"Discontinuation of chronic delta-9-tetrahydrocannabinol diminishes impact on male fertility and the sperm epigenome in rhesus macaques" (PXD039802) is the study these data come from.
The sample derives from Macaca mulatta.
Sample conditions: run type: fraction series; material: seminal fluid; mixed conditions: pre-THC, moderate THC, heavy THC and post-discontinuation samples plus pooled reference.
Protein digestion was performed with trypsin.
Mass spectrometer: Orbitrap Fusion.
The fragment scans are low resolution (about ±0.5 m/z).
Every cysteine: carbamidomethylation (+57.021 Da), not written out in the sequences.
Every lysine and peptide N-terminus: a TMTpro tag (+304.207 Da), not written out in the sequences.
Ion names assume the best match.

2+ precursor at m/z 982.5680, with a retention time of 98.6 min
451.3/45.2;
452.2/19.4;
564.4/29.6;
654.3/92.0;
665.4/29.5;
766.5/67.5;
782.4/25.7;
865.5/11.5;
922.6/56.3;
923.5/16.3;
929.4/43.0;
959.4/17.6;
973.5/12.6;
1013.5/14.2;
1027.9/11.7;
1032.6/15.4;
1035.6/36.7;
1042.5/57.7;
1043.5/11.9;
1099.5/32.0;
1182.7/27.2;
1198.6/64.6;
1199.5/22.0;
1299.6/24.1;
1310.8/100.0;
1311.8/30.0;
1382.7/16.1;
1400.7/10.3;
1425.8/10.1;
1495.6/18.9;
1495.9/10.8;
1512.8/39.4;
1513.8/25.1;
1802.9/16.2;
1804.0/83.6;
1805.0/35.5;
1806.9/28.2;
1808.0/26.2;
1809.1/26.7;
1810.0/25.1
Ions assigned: y1 (451.3); y2 (564.4); y3 (665.4); y4 (766.5); y5 (865.5); y6 (922.6); y7 (1035.6); y8 (1182.7); y10 (1310.8); y11 (1425.8); y12 (1512.8); b1 (452.2); b3 (654.3); b5 (782.4); b6 (929.4); b7 (1042.5); b8 (1099.5); b9 (1198.6); b10 (1299.6); b11 (1400.7); b11-H2O (1382.7); precursor-H2O²⁺ (973.5); y6+i (923.5); b7+i (1043.5); b9+i (1199.5); y10+i (1311.8)
Putative IDs:
* FSDGAFLGVTTLK: secure, 99%
PTMs: only the fixed ones
Matched intensity: 72%
Bonds covered: 11 of 12
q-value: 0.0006
From protein: Chondroadherin (CHAD, A0A5F8A6P0)
Residues: 340-352
Precursor neutral mass: 1963.121 Da